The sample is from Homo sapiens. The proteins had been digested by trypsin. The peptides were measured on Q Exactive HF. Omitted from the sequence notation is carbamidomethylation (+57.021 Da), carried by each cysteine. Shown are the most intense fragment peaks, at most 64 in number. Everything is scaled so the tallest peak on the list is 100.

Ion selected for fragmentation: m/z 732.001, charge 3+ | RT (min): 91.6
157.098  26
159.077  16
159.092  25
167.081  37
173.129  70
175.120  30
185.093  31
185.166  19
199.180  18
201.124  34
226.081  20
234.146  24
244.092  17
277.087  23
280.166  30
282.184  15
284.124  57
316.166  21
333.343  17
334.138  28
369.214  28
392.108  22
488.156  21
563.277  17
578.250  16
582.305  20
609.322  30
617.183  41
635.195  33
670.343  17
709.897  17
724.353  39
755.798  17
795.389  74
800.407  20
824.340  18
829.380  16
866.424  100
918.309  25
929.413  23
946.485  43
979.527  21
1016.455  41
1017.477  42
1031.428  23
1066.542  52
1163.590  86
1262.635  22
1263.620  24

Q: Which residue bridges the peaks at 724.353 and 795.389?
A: With a residue mass of 71.037, alanine (A) matches the gap of 71.036.

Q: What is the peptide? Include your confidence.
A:
  ENDEM(ox)PADLPSLAADFVESK (99%)

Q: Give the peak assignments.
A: internal-PS-CO 157.098 | internal-PS-H2O 167.081 | internal-SL-CO 173.129 | internal-PS 185.093 | internal-SL 201.124 | b(2)-H2O 226.081 | y(2) 234.146 | b(2) 244.092 | internal-EM(ox) 277.087 | internal-PAD 284.124 | internal-ADF 334.138 | internal-PSLA 369.214 | internal-DEM(ox) 392.108 | b(4) 488.156 | y(11) 2+ 582.305 | y(5) 609.322 | b(5)-H2O 617.183 | b(5) 635.195 | y(6) 724.353 | y(7) 795.389 | y(8) 866.424 | b(8) 918.309 | y(10) 1066.542 | y(11) 1163.590

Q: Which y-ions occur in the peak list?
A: y2, y5, y6, y7, y8, y10 and y11.

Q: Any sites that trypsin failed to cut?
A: None were missed.